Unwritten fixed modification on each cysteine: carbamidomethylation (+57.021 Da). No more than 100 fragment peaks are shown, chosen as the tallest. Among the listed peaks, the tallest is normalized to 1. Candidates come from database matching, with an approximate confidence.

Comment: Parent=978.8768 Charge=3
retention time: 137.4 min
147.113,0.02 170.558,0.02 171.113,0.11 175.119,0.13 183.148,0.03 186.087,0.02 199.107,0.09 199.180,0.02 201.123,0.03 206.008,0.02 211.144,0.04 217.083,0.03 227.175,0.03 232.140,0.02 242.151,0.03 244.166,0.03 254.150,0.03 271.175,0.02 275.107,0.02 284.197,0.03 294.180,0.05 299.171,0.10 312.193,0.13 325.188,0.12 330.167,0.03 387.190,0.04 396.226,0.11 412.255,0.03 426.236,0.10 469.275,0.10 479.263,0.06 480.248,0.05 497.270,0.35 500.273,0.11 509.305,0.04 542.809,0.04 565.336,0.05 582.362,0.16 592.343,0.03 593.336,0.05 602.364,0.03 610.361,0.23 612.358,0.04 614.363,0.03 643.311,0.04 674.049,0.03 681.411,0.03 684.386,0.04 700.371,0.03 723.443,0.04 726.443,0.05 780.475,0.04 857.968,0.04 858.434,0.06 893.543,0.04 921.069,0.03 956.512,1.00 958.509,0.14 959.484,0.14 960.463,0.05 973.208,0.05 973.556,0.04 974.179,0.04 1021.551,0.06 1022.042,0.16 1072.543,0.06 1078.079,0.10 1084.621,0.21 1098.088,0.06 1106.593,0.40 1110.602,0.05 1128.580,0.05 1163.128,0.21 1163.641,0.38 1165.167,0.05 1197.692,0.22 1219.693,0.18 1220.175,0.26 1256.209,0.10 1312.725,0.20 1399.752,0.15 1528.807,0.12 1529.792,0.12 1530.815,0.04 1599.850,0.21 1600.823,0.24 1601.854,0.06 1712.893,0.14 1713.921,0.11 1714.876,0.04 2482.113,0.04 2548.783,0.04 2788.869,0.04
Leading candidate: TPLNAIIGITDILAESDLKPEQSQLVR
Confidence: very high
Modifications: none; Elemental formula: C129H220N34O43; Theoretical neutral mass: 2933.6074 Da; Mass error: +0.4 ppm; Explained intensity: 66%; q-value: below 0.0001; Taxon: Bdellovibrio bacteriovorus; Neutral mass: 2933.609 Da
Marked peaks:
y8	956.512
y20(2+)	1106.593
b5	497.270
b6	610.361
y10	1197.692
y14	1599.850
y9	1084.621
y21(2+)	1163.128
y11	1312.725
y22(2+)	1219.693
a6	582.362
y12	1399.752
y15	1712.893
b3	312.193
y1	175.119
internal PLN	325.188
y13	1528.807
a2	171.113
internal PLNA	396.226
a5	469.275
internal LNA	299.171
b4	426.236
y19(2+)	1078.079
b2	199.107
b5-H2O	479.263
y18(2+)	1021.551
y20-NH3(2+)	1098.088
b6-NH3	593.336
b5-NH3	480.248
precursor-NH3(3+)	973.208
b3-H2O	294.180
internal PLNAI	509.305
b8	780.475
y9(2+)	542.809
b7	723.443
internal GITD	387.190
b9	893.543
internal PL	211.144
a3	284.197
internal PL-CO	183.148
y12(2+)	700.371
internal ITD	330.167
y5	602.364
b6-H2O	592.343
internal LNAI	412.255
internal II	227.175
internal TD	217.083
internal QL	242.151
internal NA	186.087
internal II-CO	199.180

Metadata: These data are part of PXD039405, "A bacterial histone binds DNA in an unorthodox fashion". enzyme=trypsin. Fragment ions were generated by HCD.